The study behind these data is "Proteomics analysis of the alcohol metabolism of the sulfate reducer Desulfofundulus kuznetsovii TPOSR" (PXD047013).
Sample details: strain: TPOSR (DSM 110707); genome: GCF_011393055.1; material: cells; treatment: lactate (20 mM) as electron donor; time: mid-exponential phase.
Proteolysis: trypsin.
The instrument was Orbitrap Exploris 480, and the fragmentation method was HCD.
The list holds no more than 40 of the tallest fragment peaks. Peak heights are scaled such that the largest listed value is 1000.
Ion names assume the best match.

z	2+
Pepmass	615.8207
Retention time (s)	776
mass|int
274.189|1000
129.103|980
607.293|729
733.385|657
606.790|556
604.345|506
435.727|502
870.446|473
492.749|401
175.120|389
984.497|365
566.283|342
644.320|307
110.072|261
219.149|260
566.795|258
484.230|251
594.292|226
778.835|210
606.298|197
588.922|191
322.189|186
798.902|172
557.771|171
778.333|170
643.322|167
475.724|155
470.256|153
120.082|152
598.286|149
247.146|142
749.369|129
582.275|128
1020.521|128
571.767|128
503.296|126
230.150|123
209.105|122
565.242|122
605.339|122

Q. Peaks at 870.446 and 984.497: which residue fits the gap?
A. A residue mass of 114.043, that of asparagine (N), matches the observed gap of 114.051.

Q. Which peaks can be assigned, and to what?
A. 733.385 = y6; 604.345 = y5; 435.727 = y7(2+); 870.446 = y7; 492.749 = y8(2+); 175.120 = y1; 984.497 = y8; 566.283 = y9(2+); 110.072 = imm H; 219.149 = a2; 484.230 = y8-NH3(2+); 557.771 = y9-NH3(2+); 120.082 = imm F; 247.146 = b2; 503.296 = y4

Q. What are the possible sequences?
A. VFNHETLSQR
Posterior probability: 99%

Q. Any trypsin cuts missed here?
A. It has none.

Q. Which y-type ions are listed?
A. y1, y4, y5, y6, y7, y8 and y9.

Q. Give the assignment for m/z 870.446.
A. The m/z 870.446 peak is y7, meaning the last 7 residues (HETLSQR), charge 1+.

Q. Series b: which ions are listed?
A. b2.